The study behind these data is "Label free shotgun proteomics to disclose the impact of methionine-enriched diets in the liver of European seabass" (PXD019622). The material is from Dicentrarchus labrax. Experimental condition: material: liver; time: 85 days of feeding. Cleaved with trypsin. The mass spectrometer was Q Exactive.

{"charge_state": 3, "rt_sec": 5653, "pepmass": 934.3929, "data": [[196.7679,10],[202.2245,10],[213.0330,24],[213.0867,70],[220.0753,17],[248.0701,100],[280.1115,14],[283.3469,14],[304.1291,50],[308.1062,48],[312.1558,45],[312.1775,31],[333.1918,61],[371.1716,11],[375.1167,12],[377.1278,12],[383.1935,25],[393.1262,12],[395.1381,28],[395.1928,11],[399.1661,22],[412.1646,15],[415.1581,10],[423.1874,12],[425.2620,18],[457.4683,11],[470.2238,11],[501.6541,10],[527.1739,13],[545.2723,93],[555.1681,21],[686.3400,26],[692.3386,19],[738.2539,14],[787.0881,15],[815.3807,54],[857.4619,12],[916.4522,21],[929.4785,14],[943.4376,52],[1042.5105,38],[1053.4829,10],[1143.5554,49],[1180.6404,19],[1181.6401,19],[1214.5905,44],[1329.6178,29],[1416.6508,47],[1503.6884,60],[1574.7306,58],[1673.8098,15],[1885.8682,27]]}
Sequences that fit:
  SC(+57.02)FC(+57.02)MTEPDVASSDATNIEC(+57.02)TLHR [high, 99%]
Mods: carbamidomethylation on C2, carbamidomethylation on C4 and carbamidomethylation on C20; Formula: C112H177N33O43S4; Matched intensity: 65%; Stretches of unproven order: S1-C2, M5-E7, P8-V10, N17-I18, C20-T21, H23-R24
Fragment ions: 213.0867 int(PD) | 220.0753 a_2 | 248.0701 b_2 | 280.1115 int(C(+57.02)F-CO) | 308.1062 int(C(+57.02)F) | 312.1558 int(PDV) | 312.1775 y_2 | 375.1167 int(C(+57.02)MT-H2O) | 377.1278 b_3-H2O | 383.1935 int(PDVA) | 393.1262 int(C(+57.02)MT) | 395.1381 b_3 | 425.2620 y_3 | 470.2238 int(PDVAS) | 527.1739 a_4 | 555.1681 b_4 | 686.3400 y_5 | 815.3807 y_6 | 943.4376 y_17^2 | 1042.5105 y_8 | 1143.5554 y_9 | 1214.5905 y_10 | 1329.6178 y_11 | 1416.6508 y_12 | 1503.6884 y_13 | 1574.7306 y_14 | 1885.8682 y_17